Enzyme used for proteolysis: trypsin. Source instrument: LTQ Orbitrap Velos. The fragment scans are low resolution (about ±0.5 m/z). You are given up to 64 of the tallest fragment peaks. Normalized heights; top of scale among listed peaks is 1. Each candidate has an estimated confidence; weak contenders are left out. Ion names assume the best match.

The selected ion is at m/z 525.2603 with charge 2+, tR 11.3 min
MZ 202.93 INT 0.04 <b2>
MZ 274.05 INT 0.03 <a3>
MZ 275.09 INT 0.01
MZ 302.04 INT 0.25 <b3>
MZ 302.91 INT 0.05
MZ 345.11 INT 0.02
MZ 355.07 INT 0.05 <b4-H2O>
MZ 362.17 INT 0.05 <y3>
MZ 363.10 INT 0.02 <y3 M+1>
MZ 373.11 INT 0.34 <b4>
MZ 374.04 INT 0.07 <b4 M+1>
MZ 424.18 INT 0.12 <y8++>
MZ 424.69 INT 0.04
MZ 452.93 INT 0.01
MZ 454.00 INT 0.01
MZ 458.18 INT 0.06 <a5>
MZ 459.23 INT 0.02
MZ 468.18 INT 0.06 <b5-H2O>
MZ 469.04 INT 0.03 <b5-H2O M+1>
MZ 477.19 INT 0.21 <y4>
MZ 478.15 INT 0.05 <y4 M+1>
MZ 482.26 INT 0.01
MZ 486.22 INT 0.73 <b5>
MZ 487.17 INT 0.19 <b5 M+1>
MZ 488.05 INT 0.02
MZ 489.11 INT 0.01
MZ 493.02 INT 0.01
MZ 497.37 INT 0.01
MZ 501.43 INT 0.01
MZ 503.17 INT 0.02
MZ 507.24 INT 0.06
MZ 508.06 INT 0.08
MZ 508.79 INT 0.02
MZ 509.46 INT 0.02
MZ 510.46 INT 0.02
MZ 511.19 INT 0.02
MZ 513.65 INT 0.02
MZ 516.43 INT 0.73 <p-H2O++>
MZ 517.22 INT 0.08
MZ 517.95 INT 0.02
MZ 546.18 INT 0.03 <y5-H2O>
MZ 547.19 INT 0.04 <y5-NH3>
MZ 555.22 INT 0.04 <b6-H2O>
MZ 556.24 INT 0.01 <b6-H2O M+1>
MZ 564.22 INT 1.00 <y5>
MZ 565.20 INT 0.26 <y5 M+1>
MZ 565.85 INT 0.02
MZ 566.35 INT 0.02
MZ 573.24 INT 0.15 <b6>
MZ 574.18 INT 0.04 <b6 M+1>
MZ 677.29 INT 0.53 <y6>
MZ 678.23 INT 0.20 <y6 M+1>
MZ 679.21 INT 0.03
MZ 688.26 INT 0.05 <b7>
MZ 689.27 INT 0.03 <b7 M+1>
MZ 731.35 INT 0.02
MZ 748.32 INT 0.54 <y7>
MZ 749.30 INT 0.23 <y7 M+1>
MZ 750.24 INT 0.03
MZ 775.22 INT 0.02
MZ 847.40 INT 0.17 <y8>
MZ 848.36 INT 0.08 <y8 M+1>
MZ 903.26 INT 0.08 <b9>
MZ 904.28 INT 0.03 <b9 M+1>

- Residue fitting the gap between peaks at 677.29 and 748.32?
  Taking the difference yields 71.03, in agreement with alanine (A), residue mass 71.04.

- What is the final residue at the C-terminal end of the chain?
  Lysine [K].

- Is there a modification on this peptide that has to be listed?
  No modifications to list.

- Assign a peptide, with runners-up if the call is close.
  {"SDVAISDSQK": 0.99}

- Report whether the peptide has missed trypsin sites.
  No.

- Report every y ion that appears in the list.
  y3, y4, y5, y6, y7 and y8.

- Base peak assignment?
  m/z 564.22 is due to y5, that is, the last 5 residues (SDSQK), charge 1+.

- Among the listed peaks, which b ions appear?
  b2, b3, b4, b5, b6, b7 and b9.